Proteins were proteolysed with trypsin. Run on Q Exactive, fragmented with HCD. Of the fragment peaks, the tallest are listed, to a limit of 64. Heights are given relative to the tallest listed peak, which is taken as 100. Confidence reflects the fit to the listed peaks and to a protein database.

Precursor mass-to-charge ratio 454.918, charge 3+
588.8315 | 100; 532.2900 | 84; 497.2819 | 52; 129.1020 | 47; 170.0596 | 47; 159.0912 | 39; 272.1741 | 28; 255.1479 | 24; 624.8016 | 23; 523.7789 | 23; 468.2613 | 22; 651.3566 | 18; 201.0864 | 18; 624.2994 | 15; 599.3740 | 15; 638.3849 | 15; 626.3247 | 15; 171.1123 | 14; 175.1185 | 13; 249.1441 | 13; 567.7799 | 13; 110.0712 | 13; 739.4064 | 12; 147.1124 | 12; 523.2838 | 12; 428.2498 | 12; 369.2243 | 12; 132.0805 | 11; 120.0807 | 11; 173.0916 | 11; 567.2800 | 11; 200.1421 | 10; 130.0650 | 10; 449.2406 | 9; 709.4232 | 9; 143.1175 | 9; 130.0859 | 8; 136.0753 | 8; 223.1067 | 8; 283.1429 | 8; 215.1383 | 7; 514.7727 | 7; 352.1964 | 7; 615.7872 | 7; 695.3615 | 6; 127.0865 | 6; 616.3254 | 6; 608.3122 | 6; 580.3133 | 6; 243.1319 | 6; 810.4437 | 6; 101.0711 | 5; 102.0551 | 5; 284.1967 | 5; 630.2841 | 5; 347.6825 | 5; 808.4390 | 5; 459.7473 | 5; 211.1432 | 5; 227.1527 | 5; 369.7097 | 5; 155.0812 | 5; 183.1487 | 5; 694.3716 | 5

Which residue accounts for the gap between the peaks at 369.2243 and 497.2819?
Here the gap is 128.0576, a match for glutamine (Q) with its residue mass of 128.0586.

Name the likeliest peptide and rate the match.
WLQQRPGQPPR - 99%

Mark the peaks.
  101.0711 immonium Q
  127.0865 internal PG-CO
  155.0812 internal PG
  159.0912 immonium W
  175.1185 y(1)
  249.1441 y(4)++
  255.1479 y(2)-NH3
  272.1741 y(2)
  352.1964 y(3)-NH3
  369.2243 y(3)
  449.2406 precursor-NH3+++
  459.7473 y(8)-NH3++
  468.2613 y(8)++
  497.2819 y(4)
  523.7789 y(9)-NH3++
  532.2900 y(9)++
  580.3133 y(10)-NH3++
  588.8315 y(10)++
  651.3566 y(6)
  694.3716 b(5)-H2O
  695.3615 b(5)-NH3

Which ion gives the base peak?
At m/z 588.8315 the ion is y(10)++, which denotes the last 10 residues (LQQRPGQPPR), charge 2+.

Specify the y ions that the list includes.
y1, y2, y3, y4, y6, y8, y9 and y10.

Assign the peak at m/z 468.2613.
m/z 468.2613 is labelled y(8)++, which refers to the last 8 residues (QRPGQPPR), charge 2+.

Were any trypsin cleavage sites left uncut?
No, none.